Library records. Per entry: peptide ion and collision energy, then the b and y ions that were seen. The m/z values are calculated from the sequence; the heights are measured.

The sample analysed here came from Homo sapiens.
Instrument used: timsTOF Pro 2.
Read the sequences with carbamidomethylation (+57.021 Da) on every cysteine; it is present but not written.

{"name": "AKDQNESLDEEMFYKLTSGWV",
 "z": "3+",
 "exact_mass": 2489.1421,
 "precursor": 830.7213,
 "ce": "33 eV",
 "mz": [304.166,361.187,448.219,557.268,630.273,695.793,769.327,790.446,886.427,971.449,1001.453,1021.972,1093.999,1100.578,1130.496,1187.039,1231.618,1259.539],
 "intensity": [51,53,20,65,15,64,15,33,33,80,80,13,100,67,17,35,15,69],
 "ann": ["y2","y3","y4","b5","b11^2","b12^2","b13^2","y7","b8","b16^2","b9","b17^2","b19^2","y9","b10","b20^2","y10","b11"]}

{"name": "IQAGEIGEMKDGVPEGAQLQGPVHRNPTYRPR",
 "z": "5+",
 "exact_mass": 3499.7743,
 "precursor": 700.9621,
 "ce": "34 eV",
 "mz": [242.150,313.187,370.208,428.273,499.251,530.294,591.336,598.823,612.335,696.884,725.395,789.424,789.437,798.399,845.966,903.480,909.995,945.514,962.478,974.025,1038.546,1057.535,1087.072,1222.631,1229.583,1501.772],
 "intensity": [22,26,10,54,11,56,10,36,10,76,100,38,28,11,40,29,23,75,62,43,64,44,60,26,47,28],
 "ann": ["b2","b3","b4","y3","b5","y8^2","y4","y9^2","b6","y11^2","y12^2","y13^2","y6","b8","y14^2","y7","y15^2","y16^2","b19^2","y17^2","y18^2","b10","y19^2","y22^2","b12","y27^2"]}

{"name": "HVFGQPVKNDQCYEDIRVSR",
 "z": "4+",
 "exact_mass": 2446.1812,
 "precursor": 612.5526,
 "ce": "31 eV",
 "mz": [237.135,373.219,384.203,437.741,441.224,519.272,569.283,599.288,630.405,663.317,666.336,720.830,765.404,777.852,841.899,874.474,891.434,939.960],
 "intensity": [57,81,10,45,14,72,100,54,28,53,45,26,10,13,62,10,80,47],
 "ann": ["b2","y6^2","b3","y7^2","b4","y8^2","b5","y9^2","y5","y10^2","b6","y11^2","b7","y12^2","y13^2","y7","y14^2","y15^2"]}

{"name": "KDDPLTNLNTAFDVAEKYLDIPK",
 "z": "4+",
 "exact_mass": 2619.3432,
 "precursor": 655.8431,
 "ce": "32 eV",
 "mz": [244.166,359.156,456.209,472.277,556.783,569.293,670.341,719.385,784.384,876.519,1076.599],
 "intensity": [76,56,28,41,36,12,26,100,31,25,15],
 "ann": ["y2","b3","b4","y4","b10^2","b5","b6","y12^2","b7","y7","y9"]}

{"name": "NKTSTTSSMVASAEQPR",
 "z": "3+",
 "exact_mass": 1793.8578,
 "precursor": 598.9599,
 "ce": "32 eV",
 "mz": [400.230,529.273,687.342,758.379,857.448],
 "intensity": [23,44,100,49,12],
 "ann": ["y3","y4","y6","y7","y8"]}

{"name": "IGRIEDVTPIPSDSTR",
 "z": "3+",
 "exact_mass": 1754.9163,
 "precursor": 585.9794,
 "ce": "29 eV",
 "mz": [276.167,327.214,331.659,342.687,363.199,388.201,392.222,436.727,440.298,442.745,478.226,487.251,491.272,565.258,569.341,662.310,684.367,715.362,775.394,783.436,872.447,884.484,973.495,981.536,1094.620],
 "intensity": [10,11,25,9,39,2,14,9,3,12,25,12,39,37,6,100,25,2,22,27,16,29,2,6,4],
 "ann": ["y2","b3","y6^2","b6^2","y3","y7^2","b7^2","y8^2","b4","b8^2","y4","y9^2","b9^2","y5","b5","y6","b6","y13^2","y7","b7","y8","b8","y9","b9","b10"]}

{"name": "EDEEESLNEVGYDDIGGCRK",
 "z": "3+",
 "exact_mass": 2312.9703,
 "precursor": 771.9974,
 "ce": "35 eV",
 "mz": [245.077,374.119,403.203,463.245,503.162,520.266,542.248,570.759,577.287,620.293,684.814,690.372,719.237,741.836,798.378,805.398,841.894,906.415,920.425,970.936,1035.458,1075.406,1092.971,1140.510,1231.496,1239.579,1368.621,1482.664],
 "intensity": [56,36,15,20,65,45,33,100,42,86,32,82,71,65,88,17,95,32,79,55,86,53,35,18,62,62,36,20],
 "ann": ["b2","b3","y7^2","y3","b4","y4","y9^2","y10^2","y5","y11^2","y12^2","y6","b6","y13^2","y14^2","y7","y15^2","y16^2","y8","y17^2","y18^2","b9","y19^2","y10","b11","y11","y12","y13"]}

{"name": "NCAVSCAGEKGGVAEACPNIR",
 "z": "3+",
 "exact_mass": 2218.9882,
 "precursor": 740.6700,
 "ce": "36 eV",
 "mz": [275.081,330.168,346.118,402.246,445.186,465.727,499.299,515.261,532.218,567.737,596.248,659.329,729.362,730.366,764.880,859.409,888.412,930.446,937.946,973.465,1053.480,1086.536,1143.557,1191.488,1271.652,1290.557,1361.594,1457.717],
 "intensity": [38,31,100,25,36,71,69,46,46,39,66,56,44,75,78,11,11,38,42,25,20,53,66,11,24,10,21,10],
 "ann": ["b2","y5^2","b3","y3","b4","y8^2","y4","y9^2","b5","b11^2","b12^2","y5","y14^2","y6","y15^2","y7","y17^2","y8","y18^2","y19^2","y20^2","y10","y11","b12","y12","b13","b14","y14"]}

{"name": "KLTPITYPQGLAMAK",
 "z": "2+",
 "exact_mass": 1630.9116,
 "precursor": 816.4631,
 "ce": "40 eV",
 "mz": [218.150,242.186,343.234,349.190,420.228,440.287,533.312,553.371,590.333,654.419,718.392,815.444,817.482,978.508,1042.593,1079.555,1099.615,1192.639,1212.699,1283.736,1289.692,1390.740,1414.776,1485.813,1503.824],
 "intensity": [17,26,100,17,19,7,17,28,43,14,14,97,67,8,8,7,51,8,48,42,95,32,38,8,19],
 "ann": ["y2","b2","b3","y3","y4","b4","y5","b5","y6","b6","y7","y8","b7","y9","b9","y10","b10","y11","b11","b12","y12","y13","b13","b14","y14"]}

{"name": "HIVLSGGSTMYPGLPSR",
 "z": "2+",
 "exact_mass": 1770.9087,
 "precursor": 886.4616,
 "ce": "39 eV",
 "mz": [251.150,350.219,359.204,463.303,472.288,529.309,550.335,607.356,626.362,664.378,751.410,789.425,920.466,983.498,1021.514,1108.546,1146.561,1165.567,1222.589,1243.614,1309.620,1413.719,1422.705,1521.773],
 "intensity": [26,58,86,100,13,25,59,11,90,10,28,23,50,65,10,58,35,33,39,10,78,21,35,25],
 "ann": ["b2","b3","y3","b4","y4","y5","b5","b6","y6","b7","b8","y7","y8","b10","y9","y10","b11","y11","y12","b12","y13","b14","y14","y15"]}